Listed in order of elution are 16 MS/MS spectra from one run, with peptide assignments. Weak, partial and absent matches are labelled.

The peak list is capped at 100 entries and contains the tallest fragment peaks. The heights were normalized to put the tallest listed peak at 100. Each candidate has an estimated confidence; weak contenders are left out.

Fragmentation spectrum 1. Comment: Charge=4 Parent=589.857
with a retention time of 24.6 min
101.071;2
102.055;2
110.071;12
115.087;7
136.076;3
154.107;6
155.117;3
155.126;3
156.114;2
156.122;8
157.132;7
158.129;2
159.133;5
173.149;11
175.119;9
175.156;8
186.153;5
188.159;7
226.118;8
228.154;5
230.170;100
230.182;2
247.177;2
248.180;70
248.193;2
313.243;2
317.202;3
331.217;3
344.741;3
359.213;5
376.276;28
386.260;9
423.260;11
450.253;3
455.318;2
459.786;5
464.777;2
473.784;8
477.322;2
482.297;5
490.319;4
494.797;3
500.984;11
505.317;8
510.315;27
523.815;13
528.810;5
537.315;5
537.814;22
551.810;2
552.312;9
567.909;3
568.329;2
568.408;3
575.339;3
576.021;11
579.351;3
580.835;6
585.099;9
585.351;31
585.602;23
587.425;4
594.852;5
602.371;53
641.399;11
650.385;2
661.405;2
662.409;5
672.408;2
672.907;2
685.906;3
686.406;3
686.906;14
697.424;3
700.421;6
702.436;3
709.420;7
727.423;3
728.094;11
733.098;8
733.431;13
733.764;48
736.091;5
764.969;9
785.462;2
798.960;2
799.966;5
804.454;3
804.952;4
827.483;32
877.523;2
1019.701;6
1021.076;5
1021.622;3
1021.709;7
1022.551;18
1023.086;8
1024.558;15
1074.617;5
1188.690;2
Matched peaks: no ion series assigned
Plausible peptides: no reliable match

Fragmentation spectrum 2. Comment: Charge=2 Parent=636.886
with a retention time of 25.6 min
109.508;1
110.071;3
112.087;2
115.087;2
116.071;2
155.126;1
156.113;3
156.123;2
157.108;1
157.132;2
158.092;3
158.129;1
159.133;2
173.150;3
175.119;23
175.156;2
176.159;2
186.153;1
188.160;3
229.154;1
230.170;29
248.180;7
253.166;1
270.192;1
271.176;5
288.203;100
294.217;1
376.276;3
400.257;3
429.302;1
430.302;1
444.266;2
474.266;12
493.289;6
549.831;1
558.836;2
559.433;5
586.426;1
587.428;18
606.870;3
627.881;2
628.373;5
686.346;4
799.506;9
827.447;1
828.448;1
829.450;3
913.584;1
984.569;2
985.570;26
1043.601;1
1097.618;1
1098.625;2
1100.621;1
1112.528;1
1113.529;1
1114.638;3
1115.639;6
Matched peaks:
288.203,y2
230.170,cleaved tag
985.570,b5
175.119,y1
587.428,b1
474.266,y4
799.506,b3
493.289,b5^2
559.433,a1
628.373,prec-NH3^2
271.176,y2-NH3
686.346,y6
158.092,y1-NH3
112.087,R-NH3 immonium
627.881,prec-H2O^2
270.192,y2-H2O
157.108,y1-H2O
549.831,b6^2
Plausible peptides:
1) [+229.1629]-K[+229.1629]PDADLR, 35%

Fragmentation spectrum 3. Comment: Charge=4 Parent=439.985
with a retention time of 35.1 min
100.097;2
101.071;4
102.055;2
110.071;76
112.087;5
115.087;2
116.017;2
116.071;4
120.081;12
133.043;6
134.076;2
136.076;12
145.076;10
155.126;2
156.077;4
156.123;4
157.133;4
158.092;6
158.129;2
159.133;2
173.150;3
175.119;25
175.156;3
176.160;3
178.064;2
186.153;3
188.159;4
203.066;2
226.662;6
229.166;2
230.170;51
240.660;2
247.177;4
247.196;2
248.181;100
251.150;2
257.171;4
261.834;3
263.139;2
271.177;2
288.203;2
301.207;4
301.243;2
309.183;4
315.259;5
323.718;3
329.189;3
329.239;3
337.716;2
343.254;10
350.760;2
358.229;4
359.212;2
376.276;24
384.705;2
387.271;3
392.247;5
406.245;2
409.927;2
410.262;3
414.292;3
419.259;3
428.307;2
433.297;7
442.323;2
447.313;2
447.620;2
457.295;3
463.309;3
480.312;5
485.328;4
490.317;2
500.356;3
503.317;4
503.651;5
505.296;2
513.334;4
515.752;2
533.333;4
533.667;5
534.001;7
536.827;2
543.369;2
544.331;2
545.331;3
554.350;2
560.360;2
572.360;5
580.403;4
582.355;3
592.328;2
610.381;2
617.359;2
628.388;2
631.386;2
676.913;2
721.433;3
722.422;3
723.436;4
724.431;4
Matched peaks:
110.071,H immonium
230.170,cleaved tag
376.276,y1
120.081,F immonium
343.254,b1
133.043,C(cam) immonium
480.312,b2
315.259,a1
101.071,Q immonium
513.334,y2
257.171,y2^2
515.752,b6^2
384.705,b4^2
240.660,b2^2
Plausible peptides:
1) [+229.1629]-LHC[+57.0215]QFDVDHK[+229.1629], 40%

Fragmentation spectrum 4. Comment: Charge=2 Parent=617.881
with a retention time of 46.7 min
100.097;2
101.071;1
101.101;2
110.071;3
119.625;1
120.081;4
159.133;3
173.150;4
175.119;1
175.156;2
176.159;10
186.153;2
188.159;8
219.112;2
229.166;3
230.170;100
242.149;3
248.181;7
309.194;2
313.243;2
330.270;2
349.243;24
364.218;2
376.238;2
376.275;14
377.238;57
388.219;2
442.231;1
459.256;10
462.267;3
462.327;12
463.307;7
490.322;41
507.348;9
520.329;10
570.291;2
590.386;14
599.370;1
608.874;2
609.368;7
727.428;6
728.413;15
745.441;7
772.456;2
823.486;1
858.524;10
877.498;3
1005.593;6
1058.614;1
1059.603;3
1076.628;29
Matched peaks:
230.170,cleaved tag
377.238,b1
490.322,b2
349.243,a1
728.413,y5-NH3
376.275,y1
590.386,a3
462.327,a2
858.524,y6
520.329,y3
745.441,y5
463.307,y2
609.368,prec-NH3^2
727.428,y5-H2O
120.081,F immonium
242.149,internal LQ
608.874,prec-H2O^2
364.218,y5-H2O^2
772.456,b5
309.194,y4^2
599.370,y4-H2O
101.071,Q immonium
Plausible peptides:
1) [+229.1629]-FLQPGSK[+229.1629], 90%
Calculated mass: 1233.7487 Da
Matched intensity: 73%

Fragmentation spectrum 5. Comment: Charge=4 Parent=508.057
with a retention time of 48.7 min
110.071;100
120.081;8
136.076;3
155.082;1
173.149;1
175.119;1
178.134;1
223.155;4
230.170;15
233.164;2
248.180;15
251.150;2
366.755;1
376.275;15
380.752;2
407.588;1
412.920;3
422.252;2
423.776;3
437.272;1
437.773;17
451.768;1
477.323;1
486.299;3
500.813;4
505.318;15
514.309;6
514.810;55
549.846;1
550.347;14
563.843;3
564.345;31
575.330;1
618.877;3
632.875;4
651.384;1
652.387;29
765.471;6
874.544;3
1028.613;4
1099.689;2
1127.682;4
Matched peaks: no ion series assigned
Plausible peptides: unknown

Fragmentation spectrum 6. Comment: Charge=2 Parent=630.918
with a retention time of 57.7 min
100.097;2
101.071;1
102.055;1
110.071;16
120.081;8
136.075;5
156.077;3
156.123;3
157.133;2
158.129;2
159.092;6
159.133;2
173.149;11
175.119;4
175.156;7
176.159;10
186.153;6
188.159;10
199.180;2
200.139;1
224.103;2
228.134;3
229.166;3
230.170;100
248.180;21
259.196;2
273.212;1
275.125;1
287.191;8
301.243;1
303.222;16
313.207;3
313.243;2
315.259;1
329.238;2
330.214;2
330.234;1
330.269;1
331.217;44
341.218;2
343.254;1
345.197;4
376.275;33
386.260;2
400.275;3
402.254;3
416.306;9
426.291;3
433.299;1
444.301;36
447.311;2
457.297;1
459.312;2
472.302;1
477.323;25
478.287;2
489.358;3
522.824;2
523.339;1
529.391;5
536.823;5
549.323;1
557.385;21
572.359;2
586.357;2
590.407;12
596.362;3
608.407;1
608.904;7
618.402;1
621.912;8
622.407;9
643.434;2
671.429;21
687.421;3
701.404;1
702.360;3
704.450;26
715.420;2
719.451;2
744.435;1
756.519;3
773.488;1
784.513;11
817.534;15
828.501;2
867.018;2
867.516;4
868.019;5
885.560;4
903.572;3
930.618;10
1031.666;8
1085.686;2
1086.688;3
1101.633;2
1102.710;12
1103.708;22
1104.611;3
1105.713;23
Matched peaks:
230.170,cleaved tag
331.217,b1
444.301,b2
376.275,y1
704.450,y4
477.323,y2
671.429,b4
557.385,b3
303.222,a1
817.534,y5
590.407,y3
784.513,b5
930.618,y6
416.306,a2
622.407,prec-NH3^2
621.912,prec-H2O^2
529.391,a3
885.560,b6
756.519,a5
426.291,b2-H2O
687.421,y4-NH3
228.134,internal IN
341.218,internal LIN
643.434,a4
459.312,y2-H2O
200.139,internal IN-CO
457.297,y6-NH3^2
Plausible peptides:
1) [+229.1629]-TLINLTK[+229.1629], 85%
Calculated mass: 1259.8219 Da
Matched intensity: 59%

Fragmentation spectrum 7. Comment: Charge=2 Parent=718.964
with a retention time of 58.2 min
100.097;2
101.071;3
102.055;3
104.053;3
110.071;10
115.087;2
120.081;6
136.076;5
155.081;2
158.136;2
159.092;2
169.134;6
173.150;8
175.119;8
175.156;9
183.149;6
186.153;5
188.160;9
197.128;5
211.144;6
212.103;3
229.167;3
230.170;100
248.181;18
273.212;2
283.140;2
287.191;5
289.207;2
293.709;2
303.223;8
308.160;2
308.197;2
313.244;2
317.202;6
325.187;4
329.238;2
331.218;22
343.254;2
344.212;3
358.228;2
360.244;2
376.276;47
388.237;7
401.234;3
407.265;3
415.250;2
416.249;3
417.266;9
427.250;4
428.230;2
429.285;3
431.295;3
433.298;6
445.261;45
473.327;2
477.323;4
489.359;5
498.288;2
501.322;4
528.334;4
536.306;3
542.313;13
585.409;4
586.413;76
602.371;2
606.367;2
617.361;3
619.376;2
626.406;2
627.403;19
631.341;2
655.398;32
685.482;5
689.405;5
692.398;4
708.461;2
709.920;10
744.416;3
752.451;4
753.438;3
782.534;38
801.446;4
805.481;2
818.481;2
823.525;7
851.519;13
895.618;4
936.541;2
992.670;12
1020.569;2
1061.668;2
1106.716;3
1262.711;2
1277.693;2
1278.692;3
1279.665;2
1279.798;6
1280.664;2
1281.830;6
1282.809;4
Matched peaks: no ion series assigned
Plausible peptides: no peptide assigned

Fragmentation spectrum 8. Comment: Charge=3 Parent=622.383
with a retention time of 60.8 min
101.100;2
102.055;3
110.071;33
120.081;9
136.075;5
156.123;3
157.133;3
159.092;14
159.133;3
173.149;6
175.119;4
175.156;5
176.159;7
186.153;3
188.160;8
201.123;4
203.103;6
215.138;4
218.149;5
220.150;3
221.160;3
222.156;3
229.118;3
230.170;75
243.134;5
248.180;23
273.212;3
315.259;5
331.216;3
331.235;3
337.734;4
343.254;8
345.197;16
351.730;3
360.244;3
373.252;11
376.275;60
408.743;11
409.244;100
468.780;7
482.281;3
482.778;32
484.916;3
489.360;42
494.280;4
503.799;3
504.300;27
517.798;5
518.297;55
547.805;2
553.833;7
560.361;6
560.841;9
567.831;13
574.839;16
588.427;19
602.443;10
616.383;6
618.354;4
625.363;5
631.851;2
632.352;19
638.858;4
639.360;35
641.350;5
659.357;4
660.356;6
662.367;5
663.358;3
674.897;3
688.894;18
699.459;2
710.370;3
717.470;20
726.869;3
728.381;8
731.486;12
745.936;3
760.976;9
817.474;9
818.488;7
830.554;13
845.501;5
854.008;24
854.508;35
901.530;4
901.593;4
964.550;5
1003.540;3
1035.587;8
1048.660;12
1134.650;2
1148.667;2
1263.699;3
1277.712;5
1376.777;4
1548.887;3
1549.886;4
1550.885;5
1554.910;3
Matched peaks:
409.244,b3^2
230.170,cleaved tag
376.275,y1
518.297,b5^2
489.360,y2
639.360,b7^2
482.778,b4^2
717.470,y4
588.427,y3
688.894,b8^2
345.197,b1
574.839,b6^2
830.554,y5
1048.660,y7
817.474,b3
120.081,F immonium
760.976,y9^2
1035.587,b5
616.383,prec-H2O^3
243.134,internal IE
1277.712,b7
964.550,b4
901.593,y6
201.123,internal EV-CO
1376.777,b8
215.138,internal IE-CO
229.118,internal EV
351.730,b2^2
102.055,E immonium
699.459,y4-H2O
1148.667,b6
Plausible peptides:
1) [+229.1629]-DK[+229.1629]DFAIEVIK[+229.1629], 98%
Calculated mass: 1864.1278 Da
Matched intensity: 56%

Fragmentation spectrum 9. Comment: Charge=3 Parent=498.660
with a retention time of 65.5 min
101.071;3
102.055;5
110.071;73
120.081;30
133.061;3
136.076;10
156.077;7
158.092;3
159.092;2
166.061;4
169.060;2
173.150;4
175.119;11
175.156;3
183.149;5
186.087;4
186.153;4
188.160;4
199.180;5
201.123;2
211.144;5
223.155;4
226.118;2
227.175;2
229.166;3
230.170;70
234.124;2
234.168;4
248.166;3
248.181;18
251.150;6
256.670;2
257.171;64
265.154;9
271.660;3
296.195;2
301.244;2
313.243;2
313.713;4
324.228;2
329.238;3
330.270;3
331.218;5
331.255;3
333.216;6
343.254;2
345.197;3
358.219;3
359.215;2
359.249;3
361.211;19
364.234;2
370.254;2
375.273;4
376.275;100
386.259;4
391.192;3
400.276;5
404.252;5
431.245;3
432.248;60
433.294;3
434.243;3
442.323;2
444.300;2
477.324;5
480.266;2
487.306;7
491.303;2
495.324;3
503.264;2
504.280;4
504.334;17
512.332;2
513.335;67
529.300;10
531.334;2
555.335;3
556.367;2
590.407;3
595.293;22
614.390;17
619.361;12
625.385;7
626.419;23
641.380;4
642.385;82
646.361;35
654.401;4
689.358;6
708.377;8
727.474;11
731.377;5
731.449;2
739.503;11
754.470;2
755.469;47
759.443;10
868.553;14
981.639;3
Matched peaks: no ion series assigned
Plausible peptides: unknown

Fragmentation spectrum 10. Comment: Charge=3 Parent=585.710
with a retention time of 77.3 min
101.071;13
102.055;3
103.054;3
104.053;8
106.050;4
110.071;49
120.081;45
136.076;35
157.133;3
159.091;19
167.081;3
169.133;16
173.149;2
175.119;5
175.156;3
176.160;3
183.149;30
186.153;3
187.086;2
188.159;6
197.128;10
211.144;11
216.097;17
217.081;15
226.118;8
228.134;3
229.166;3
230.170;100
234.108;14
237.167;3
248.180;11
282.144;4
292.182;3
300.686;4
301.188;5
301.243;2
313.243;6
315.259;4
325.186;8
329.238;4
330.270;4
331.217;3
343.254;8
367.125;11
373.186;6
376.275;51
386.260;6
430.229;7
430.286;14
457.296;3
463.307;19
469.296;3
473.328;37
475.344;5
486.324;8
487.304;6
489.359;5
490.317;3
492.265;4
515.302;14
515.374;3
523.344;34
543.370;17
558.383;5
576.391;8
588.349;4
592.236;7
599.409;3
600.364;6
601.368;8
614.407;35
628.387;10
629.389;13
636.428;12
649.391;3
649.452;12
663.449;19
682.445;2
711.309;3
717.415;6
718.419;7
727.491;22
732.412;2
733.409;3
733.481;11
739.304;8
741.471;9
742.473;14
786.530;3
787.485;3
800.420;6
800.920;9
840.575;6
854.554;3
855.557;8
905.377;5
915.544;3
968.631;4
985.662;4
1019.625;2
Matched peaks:
230.170,cleaved tag
614.407,b4
727.491,b5
663.449,b8^2
216.097,y2-H2O
543.370,b3
217.081,y2-NH3
234.108,y2
430.286,b2
101.071,Q immonium
343.254,b1
430.229,y4
840.575,b6
968.631,b7
106.050,y1
315.259,a1
787.485,y5
515.374,a3
915.544,y6
Plausible peptides:
1) [+229.1629]-LSLALLQK[+229.1629]PVQS, 99%
Calculated mass: 1754.1072 Da
Matched intensity: 29%

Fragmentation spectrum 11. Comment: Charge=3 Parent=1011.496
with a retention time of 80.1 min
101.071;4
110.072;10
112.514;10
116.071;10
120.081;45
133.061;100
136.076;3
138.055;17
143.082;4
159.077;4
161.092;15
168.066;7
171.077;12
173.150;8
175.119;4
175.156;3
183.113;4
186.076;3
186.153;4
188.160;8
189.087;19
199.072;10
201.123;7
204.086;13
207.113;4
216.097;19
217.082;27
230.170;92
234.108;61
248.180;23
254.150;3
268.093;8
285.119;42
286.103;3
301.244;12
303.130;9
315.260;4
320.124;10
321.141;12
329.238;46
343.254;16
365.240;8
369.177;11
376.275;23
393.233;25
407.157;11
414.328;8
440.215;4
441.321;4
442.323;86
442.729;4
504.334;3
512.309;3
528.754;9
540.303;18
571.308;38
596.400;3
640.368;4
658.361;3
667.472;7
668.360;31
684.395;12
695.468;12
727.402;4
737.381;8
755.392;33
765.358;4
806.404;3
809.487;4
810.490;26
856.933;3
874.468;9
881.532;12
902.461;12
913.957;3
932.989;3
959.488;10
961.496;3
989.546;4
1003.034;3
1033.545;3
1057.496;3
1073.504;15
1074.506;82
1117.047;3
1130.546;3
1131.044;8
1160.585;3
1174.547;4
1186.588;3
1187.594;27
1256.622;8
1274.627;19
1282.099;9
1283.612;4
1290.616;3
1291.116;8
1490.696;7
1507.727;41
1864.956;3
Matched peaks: no ion series assigned
Plausible peptides: unidentified

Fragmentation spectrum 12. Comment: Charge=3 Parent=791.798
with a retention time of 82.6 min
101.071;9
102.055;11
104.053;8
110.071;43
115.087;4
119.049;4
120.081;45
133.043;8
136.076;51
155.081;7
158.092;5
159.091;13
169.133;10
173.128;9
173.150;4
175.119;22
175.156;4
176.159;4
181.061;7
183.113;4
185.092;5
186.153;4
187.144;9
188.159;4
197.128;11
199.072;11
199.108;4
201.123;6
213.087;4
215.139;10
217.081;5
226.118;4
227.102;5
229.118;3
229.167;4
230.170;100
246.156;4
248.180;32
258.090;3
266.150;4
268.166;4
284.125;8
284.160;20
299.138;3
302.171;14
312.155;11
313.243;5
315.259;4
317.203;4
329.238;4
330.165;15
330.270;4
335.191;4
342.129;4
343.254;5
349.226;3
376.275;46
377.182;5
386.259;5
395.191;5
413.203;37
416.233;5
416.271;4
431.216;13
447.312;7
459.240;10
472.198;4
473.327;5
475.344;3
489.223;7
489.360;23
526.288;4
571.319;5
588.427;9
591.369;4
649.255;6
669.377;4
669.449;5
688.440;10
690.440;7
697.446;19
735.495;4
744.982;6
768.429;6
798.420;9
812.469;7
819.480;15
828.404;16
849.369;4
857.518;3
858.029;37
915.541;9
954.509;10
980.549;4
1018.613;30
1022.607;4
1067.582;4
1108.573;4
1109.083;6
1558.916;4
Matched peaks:
230.170,cleaved tag
376.275,y1
120.081,F immonium
858.029,y11^2
413.203,b4-H2O
1018.613,y7
489.360,y2
697.446,internal PELK[+229.1629]
330.165,b3
302.171,a3
431.216,b4
102.055,a1
199.072,b2-H2O
312.155,b3-H2O
688.440,y8^2
588.427,y3
915.541,y12^2
284.125,internal PGE
744.982,y9^2
217.081,b2
1022.607,y14^2
669.377,b10-H2O^2
342.129,internal DPE
735.495,y4
526.288,b5-H2O
Plausible peptides:
1) [+42.0106]-SSITIDPELK[+229.1629]PGEFVIK[+229.1629], 99%
Calculated mass: 2372.3609 Da
Matched intensity: 46%

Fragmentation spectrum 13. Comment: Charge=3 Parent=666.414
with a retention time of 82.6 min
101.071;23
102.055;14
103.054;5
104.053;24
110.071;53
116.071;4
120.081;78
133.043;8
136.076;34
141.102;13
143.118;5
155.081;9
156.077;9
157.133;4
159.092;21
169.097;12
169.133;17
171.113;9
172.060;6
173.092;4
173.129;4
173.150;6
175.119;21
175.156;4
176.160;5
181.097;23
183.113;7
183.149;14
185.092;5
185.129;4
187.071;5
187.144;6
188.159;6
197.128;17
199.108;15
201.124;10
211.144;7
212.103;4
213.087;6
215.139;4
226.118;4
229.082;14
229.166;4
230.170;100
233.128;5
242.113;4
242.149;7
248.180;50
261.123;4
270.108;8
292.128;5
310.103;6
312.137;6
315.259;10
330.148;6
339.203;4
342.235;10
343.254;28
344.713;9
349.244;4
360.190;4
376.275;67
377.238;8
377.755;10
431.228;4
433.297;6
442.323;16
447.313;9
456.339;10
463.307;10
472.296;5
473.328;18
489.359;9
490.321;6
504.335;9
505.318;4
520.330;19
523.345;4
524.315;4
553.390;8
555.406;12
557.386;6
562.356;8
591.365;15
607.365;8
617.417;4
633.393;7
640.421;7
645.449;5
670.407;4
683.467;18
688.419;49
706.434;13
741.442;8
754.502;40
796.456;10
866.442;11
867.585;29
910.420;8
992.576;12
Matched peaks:
230.170,cleaved tag
376.275,y1
688.419,y5
754.502,b5
867.585,b6
343.254,b1
104.053,M immonium
101.071,Q immonium
520.330,y3
683.467,b4
442.323,b2
591.365,y4
555.406,b3
463.307,y2
315.259,a1
344.713,y5^2
312.137,internal PTM-H2O
330.148,internal PTM
339.203,internal LPAG
226.118,internal PAG
670.407,y5-H2O
Plausible peptides:
1) [+229.1629]-LVIQALPTMLPAGSK[+229.1629], 99%
Calculated mass: 1996.2160 Da
Matched intensity: 37%

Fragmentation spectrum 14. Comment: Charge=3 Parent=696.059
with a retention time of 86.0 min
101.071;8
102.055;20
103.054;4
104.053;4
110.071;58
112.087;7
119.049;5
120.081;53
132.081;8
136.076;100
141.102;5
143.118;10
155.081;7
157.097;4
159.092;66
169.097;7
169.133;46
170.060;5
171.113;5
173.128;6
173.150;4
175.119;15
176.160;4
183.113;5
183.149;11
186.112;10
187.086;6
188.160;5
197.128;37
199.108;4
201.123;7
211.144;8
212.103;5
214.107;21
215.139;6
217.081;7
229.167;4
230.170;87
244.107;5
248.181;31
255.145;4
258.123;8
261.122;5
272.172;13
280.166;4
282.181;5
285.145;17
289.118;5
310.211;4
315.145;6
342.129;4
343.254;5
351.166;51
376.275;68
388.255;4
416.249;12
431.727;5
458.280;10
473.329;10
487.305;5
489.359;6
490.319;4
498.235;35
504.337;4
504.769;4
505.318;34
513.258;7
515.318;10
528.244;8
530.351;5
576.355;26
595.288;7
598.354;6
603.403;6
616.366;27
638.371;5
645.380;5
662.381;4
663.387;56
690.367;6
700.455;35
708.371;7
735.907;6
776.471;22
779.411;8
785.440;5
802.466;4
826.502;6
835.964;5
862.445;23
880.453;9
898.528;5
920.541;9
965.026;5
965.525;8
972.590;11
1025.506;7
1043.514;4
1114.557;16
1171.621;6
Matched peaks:
230.170,cleaved tag
159.092,W immonium
120.081,F immonium
616.366,b3
102.055,E immonium
175.119,y1
272.172,y2
416.249,b1
515.318,b2
458.280,y7^2
112.087,R-NH3 immonium
1171.621,b8
826.502,b5
598.354,b3-H2O
735.907,y12^2
638.371,y5-NH3
898.528,y7-NH3
785.440,y6-NH3
835.964,y14^2
388.255,a1
802.466,y6
255.145,y2-NH3
Plausible peptides:
1) [+229.1629]-WVTPLSEELFNLRPR, 98%
Calculated mass: 2085.1574 Da
Matched intensity: 26%

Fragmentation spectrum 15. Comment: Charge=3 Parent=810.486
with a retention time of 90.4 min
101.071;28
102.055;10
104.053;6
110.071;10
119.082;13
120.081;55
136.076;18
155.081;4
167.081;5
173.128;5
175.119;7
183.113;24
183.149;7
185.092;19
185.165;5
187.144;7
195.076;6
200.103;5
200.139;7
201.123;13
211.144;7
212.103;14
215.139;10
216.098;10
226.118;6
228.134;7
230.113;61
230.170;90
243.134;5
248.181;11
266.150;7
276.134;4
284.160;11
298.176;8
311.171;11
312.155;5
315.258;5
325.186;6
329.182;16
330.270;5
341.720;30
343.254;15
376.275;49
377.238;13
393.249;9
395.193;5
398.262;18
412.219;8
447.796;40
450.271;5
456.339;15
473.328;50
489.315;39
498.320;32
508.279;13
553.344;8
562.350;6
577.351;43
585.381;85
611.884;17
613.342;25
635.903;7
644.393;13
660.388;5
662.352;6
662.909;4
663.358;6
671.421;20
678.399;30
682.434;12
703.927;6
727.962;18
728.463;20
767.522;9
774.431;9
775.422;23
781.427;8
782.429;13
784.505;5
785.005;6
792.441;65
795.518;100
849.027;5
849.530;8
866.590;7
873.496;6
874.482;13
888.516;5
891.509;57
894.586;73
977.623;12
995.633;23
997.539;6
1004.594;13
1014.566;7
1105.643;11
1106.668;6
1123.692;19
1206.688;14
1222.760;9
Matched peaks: no ion series assigned
Plausible peptides: not identified

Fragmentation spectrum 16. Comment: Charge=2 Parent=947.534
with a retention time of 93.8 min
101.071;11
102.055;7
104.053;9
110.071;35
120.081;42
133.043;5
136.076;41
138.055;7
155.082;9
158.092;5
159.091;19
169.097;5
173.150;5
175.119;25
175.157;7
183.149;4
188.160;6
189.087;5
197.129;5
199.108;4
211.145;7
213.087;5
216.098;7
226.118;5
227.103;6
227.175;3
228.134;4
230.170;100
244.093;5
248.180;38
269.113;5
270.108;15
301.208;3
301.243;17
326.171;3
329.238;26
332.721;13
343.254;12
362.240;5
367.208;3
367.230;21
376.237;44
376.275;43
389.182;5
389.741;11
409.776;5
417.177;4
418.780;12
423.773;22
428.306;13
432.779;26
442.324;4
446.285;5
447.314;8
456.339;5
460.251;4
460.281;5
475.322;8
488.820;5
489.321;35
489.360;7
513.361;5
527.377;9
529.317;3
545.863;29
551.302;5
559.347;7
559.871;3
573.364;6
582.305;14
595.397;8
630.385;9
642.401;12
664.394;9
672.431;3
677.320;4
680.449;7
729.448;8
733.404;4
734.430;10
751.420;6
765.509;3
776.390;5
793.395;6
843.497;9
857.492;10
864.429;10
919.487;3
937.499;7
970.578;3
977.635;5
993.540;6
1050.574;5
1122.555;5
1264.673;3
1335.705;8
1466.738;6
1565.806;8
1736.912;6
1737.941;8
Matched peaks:
230.170,cleaved tag
136.076,Y immonium
329.238,b1
175.119,y1
301.243,a1
582.305,y4
428.306,b2
101.071,Q immonium
630.385,b4
104.053,M immonium
843.497,b6
729.448,b5
1335.705,y11
1565.806,y13
559.347,b3
1466.738,y12
158.092,y1-NH3
1264.673,y10
Plausible peptides:
1) [+229.1629]-VVMAVNILQDMLYR, 85%
Calculated mass: 1893.0419 Da
Matched intensity: 29%

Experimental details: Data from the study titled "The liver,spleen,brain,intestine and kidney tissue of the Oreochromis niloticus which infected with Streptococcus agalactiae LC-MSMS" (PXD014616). Derived from Oreochromis niloticus niloticus. The sample: fraction: 10. Proteins were subjected to digestion with trypsin. The measurements used Q Exactive as the mass spectrometer and HCD for fragmentation.